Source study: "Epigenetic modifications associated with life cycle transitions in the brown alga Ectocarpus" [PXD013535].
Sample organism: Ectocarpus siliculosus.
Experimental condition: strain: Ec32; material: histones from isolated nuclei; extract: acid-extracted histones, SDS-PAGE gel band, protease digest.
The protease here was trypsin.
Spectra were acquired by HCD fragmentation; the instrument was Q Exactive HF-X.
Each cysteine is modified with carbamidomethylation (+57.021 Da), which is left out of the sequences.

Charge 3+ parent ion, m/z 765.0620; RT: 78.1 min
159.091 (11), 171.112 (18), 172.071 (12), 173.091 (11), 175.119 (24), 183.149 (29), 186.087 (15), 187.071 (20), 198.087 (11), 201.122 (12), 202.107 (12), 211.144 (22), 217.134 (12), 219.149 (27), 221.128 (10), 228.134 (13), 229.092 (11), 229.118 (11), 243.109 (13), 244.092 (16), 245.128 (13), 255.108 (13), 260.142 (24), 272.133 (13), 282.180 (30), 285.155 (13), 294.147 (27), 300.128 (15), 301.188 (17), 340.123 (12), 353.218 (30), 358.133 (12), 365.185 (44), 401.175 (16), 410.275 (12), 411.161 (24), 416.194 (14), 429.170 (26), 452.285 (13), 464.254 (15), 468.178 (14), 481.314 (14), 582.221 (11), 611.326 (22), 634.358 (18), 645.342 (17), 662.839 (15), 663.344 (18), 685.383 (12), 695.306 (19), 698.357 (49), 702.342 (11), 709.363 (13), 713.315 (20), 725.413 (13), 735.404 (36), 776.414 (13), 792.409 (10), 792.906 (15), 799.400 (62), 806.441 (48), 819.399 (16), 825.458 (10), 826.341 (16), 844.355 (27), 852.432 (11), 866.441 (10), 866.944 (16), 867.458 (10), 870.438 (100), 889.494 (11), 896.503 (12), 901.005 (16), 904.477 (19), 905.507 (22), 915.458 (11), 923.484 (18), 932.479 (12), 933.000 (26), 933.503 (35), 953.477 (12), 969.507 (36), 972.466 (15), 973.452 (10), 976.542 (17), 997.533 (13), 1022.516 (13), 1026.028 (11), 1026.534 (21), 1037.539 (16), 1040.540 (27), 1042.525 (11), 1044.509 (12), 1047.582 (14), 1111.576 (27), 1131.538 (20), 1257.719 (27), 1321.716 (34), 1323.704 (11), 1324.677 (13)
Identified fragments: 171.112 internal GL, 172.071 internal GGG, 173.091 internal AT, 183.149 internal PL-CO, 186.087 b3+, 187.071 internal GE, 211.144 internal PL, 228.134 internal GGL, 229.092 internal GGGG, 243.109 b4+, 244.092 internal GGE, 260.142 internal MK, 272.133 a5+, 282.180 internal PLA, 285.155 internal GGGL, 294.147 y2+, 300.128 b5+, 301.188 y3-CH4SO+, 353.218 internal PLAA, 365.185 y3+, 401.175 a6+, 410.275 internal KPLA, 411.161 b6-H2O+, 429.170 b6+, 452.285 internal PLAAV, 464.254 y4+, 468.178 b7-H2O+, 582.221 b9-H2O+, 611.326 y5+, 634.358 y6-CH4SO+, 662.839 b16++, 663.344 b16++ isotope, 695.306 b10-H2O+, 698.357 y6+, 713.315 b10+, 725.413 y14++, 735.404 y7-CH4SO+, 799.400 y7+, 806.441 y8-CH4SO+, 826.341 b11-H2O+, 844.355 b11+, 852.432 y8-H2O+, 867.458 y17-NH3++, 870.438 y8+, 901.005 y19-CH4SO++, 904.477 y18++, 905.507 y9-CH4SO+, 915.458 b21++, 933.000 y19++, 933.503 y19++ isotope, 969.507 y9+, 972.466 b12+, 976.542 y10-CH4SO+, 997.533 y20++, 1022.516 y10-H2O+, 1026.028 y21++, 1026.534 y21++ isotope, 1040.540 y10+, 1047.582 y11-CH4SO+, 1111.576 y11+, 1257.719 y13-CH4SO+, 1321.716 y13+, 1324.677 b16+
Leading candidate: AGGGGEGGGLMKPLAAVATSFVAM[Oxidation]K
Match confidence: almost certain, 99%
Mods: oxidation on M24; Monoisotopic mass: 2292.1606 Da; Mass error: +1.5 ppm; Explained intensity: 74%; Backbone bonds with an ion: 18 of 24; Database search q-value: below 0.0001; From protein: EF-hand domain-containing protein (Esi_0060_0090, D8LQT7); Position in protein: 78-102; Species: Ectocarpus siliculosus; Residues whose order the peaks leave open: A1-G3, G8-L10, P13-L14, M24-K25